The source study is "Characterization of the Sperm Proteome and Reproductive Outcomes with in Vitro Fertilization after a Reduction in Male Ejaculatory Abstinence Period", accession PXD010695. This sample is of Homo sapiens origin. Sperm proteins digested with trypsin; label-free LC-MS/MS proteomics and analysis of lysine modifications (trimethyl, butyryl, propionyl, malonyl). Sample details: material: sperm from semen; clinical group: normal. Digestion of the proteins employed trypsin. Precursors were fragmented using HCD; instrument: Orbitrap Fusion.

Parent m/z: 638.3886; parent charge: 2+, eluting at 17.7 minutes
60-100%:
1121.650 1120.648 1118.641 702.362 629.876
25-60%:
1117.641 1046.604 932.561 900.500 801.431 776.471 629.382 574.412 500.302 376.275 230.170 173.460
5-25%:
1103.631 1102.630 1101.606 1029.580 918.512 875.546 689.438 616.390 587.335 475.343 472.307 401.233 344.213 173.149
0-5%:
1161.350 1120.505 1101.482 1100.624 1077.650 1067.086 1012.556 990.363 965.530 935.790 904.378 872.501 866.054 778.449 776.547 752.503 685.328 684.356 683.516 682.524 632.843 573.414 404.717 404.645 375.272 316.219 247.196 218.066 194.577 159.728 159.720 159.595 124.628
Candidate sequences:
1. [TMT6plex]-NGVSDVVK[TMT6plex] | 99%
Modifications: a TMT 6/10/11-plex tag on the N-terminus and a TMT 6/10/11-plex tag on K8
Bond coverage: 7 of 7
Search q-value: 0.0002
Organism: Homo sapiens
Precursor neutral mass: 1274.763 Da
Stretches of unproven order: none
Ion assignments: 230.170 is tag ion; 316.219 is a1; 344.213 is b1; 376.275 is y1; 401.233 is b2; 472.307 is a3; 475.343 is y2; 500.302 is b3; 574.412 is y3; 587.335 is b4; 629.382 is precursor-H2O^2+; 629.876 is precursor-NH3^2+; 684.356 is b5-H2O; 685.328 is b5-NH3; 689.438 is y4; 702.362 is b5; 776.471 is y5; 801.431 is b6; 872.501 is a7; 875.546 is y6; 900.500 is b7; 932.561 is y7